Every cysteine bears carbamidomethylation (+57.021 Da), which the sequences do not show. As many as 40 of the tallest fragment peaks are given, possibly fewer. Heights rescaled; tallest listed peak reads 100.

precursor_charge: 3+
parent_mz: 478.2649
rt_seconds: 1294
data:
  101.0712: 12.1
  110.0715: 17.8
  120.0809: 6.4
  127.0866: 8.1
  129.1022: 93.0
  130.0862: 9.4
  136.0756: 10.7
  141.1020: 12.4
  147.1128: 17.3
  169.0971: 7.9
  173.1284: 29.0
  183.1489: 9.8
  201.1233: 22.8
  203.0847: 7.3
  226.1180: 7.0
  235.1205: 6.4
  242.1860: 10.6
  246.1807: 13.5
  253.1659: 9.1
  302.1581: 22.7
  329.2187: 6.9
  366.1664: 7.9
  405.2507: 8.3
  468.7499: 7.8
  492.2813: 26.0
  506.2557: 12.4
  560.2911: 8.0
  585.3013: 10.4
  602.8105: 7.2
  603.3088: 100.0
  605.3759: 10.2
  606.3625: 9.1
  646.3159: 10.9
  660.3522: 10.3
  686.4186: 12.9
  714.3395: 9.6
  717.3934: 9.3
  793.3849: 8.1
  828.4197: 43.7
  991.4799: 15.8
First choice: ISIKYPQPGSSQK
Reliability: almost certain, 99%
Could also be: none
Monoisotopic mass: 1431.7722 Da | Precursor mass error: +0.5 ppm | Intensity explained: 73% | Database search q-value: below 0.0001 | Precursor neutral mass: 1431.773 Da | Order taken from the database: P6-Q7, G9-Q12
Peaks accounted for:
101.0712  Imm-Q
129.1022  y1-H2O
130.0862  y1-NH3
136.0756  Imm-Y
147.1128  y1
173.1284  a2
201.1233  b2
226.1180  int PQ
242.1860  int IK
302.1581  y6^2+
329.2187  int SIK
405.2507  int IKY
492.2813  int SIKY
506.2557  y5
560.2911  y10^2+
585.3013  y6-H2O
603.3088  y6
660.3522  y12^2+
714.3395  y7-NH3
828.4197  y8
991.4799  y9

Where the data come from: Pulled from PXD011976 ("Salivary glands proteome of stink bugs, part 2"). The origin of the sample is Nezara viridula. Sample details: material: salivary glands; sex and stage: mature female; extract: soluble protein extract, trypsin digest. Proteins were cut into peptides with trypsin. Instrument | Q Exactive Plus.